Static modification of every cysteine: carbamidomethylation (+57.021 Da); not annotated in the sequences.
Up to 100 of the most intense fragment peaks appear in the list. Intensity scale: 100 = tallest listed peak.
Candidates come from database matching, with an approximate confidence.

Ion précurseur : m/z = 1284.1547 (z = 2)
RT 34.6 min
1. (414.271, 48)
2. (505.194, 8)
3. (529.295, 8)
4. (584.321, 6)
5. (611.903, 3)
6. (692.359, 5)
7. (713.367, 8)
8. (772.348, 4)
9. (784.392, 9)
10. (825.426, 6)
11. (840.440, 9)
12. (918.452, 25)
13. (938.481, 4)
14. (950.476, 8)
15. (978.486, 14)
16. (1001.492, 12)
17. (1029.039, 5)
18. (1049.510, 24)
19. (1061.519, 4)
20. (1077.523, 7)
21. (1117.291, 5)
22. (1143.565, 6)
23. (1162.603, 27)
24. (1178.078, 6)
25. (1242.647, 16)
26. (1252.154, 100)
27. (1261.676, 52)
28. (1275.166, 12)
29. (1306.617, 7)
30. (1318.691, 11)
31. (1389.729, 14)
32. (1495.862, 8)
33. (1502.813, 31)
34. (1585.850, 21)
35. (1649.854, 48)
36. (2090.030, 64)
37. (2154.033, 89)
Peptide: LVAYHEAGHALVGALM[+15.9949]PEYDPVAK
Conf.: 99%
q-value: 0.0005
Stretches of unproven order: L1-V2, A3-H5, G8-H9, P17-E18, P21-K24
Identified fragments: parent-CH4SO^2+ = 1252.15; b20 = 2154.03; b20-CH4SO = 2090.03; b12 = 1261.68; y4 = 414.27; b16 = 1649.85; b15 = 1502.81; b11 = 1162.60; y8 = 918.45; b10 = 1049.51; b16-CH4SO = 1585.85; b9 = 978.49; b14 = 1389.73; parent-H2O^2+ = 1275.17; y9-CH4SO = 1001.49; b13 = 1318.69; b7 = 784.39; y5 = 529.30; b6 = 713.37; int(PEYD) = 505.19; y12 = 1306.62; b20^2+ = 1077.52; y22^2+ = 1178.08; b16^2+ = 825.43; b5 = 584.32; y6 = 692.36; b18^2+ = 938.48

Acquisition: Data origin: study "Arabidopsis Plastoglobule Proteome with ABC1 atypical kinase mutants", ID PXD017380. The sample material stems from Arabidopsis thaliana. The sample: strain: Col-0; time: 2.5 weeks growth; medium: soil, 16 hour photoperiod. Protein cleavage by trypsin. The mass spectrometer used for acquisition was Q Exactive.